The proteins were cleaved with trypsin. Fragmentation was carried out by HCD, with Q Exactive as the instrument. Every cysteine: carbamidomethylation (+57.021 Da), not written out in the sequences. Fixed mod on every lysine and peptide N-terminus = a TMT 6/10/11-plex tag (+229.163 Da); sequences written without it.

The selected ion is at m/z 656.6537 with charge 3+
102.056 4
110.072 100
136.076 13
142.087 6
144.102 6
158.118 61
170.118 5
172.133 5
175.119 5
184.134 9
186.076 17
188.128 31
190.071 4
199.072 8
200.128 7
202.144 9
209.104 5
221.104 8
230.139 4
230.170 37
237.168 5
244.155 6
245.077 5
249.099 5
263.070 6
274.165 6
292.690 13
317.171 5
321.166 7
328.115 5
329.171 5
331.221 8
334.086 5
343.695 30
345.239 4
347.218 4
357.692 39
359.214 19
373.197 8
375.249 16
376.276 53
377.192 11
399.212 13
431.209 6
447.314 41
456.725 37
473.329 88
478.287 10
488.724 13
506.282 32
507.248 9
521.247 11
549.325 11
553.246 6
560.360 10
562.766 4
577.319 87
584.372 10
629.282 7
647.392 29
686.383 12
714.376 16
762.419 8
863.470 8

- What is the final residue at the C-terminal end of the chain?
  Lysine [K].

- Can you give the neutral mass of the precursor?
  The calculation (m/z − 1.00728) × 3 returns 1966.939 Da.

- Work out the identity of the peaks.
  376.28 -> y(1) +K, 473.33 -> y(2) +P, 237.17 -> y(2)++, 560.36 -> y(3) +S, 647.39 -> y(4) +S, 762.42 -> y(5) +D, 863.47 -> y(6) +T, 359.21 -> b(1) +E, 506.28 -> b(2) +F, 577.32 -> b(3) +A, 714.38 -> b(4) +H, 357.69 -> b(4)++, 431.21 -> b(5)++ +M(+15.99), 488.72 -> b(6)++ +D, 553.25 -> b(7)++ +E, 373.20 -> y(5)-NH3++, 331.22 -> a(1), 478.29 -> a(2), 549.33 -> a(3), 686.38 -> a(4), 209.10 -> int AH, 245.08 -> int DE, 263.07 -> int M(+15.99)D, 102.06 -> E immonium, 110.07 -> H immonium, 230.17 -> tag ion

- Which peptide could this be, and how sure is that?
  EFAHM(+15.99)DETDSSPK, very high, 99%

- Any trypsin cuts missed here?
  Zero missed sites.

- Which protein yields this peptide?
  Zinc phosphodiesterase ELAC protein 1 (Elac1, Q8VEB6), residues 137 to 149.

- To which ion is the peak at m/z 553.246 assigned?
  The peak at m/z 553.246 is assigned to b(7)++, which represents the first 7 residues (EFAHMDE), charge 2+.